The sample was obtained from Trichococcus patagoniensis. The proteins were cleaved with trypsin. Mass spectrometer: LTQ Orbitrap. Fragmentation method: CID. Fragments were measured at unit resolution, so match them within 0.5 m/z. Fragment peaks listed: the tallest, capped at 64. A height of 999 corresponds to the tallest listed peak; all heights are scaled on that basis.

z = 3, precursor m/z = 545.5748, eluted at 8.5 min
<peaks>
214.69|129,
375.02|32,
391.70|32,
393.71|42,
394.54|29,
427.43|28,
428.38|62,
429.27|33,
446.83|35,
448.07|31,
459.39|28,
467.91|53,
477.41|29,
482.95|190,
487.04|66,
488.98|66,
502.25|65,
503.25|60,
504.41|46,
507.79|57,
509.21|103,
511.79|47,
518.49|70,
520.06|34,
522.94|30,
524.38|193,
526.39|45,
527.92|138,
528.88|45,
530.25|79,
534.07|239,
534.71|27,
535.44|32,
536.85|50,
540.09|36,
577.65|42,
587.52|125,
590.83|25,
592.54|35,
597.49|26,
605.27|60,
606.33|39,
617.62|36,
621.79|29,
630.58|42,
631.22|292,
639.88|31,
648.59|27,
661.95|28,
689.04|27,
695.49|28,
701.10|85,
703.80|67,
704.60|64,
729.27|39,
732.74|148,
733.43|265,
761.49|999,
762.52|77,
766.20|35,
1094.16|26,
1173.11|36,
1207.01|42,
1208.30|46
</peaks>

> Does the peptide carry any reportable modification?
Yes, the peptide bears oxidation on M4.

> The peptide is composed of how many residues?
A total of 16 residues.

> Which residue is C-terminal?
Arginine (R).

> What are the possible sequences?
LGGM[+15.9949]SNSGEGGEDPRR (fairly high, 90%)

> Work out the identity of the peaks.
- 214.69: y3++
- 428.38: y3
- 530.25: y10++
- 587.52: y11++
- 631.22: y12++
- 729.27: y6
- 732.74: y14++
- 761.49: y15++

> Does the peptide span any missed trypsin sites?
Yes: after R15 (1 in all).

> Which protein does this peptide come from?
Glutamate synthase (NADH) large subunit (C8U37_10539, A0A2T5IMV9), residues 906 to 921.

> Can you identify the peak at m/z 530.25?
The ion y10++ gives the peak at m/z 530.25; it corresponds to the last 10 residues (SGEGGEDPRR), charge 2+.